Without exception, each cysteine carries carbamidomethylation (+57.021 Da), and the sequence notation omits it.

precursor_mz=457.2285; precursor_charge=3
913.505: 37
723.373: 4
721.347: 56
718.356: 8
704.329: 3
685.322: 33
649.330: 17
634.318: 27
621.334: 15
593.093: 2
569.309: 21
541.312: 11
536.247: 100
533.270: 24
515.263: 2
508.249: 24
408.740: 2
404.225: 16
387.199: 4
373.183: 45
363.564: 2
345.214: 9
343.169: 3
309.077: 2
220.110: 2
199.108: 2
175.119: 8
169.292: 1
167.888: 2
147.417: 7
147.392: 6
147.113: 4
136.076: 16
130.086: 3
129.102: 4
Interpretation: RSEYISTEQTR, near certain, 99%
Formula: C56H92N18O22; Theoretical neutral mass: 1368.6634 Da; Error: +0.2 ppm; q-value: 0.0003; Precursor neutral mass: 1368.664 Da
Fragment matches: 136.076 [imm Y]; 175.119 [y1+]; 373.183 [b3+]; 387.199 [y3-NH3+]; 404.225 [y3+]; 508.249 [a4+]; 533.270 [y4+]; 536.247 [b4+]; 621.334 [a5+]; 634.318 [y5+]; 649.330 [b5+]; 718.356 [b6-H2O+]; 721.347 [y6+]

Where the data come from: The study covers Spodoptera frugiperda and Trichoplusia ni. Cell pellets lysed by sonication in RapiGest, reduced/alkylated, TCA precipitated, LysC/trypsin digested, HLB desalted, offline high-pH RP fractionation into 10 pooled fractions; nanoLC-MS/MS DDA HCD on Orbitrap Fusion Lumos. Sample conditions: strain: High Five; material: cells; extract: tryptic peptides, high pH reversed-phase prefractionated; method: MaxQuant Andromeda peak list, HCD FTMS. The peptides result from digestion with trypsin. Multiply charged fragments may be listed at their singly charged m/z, since the data were charge-deconvoluted.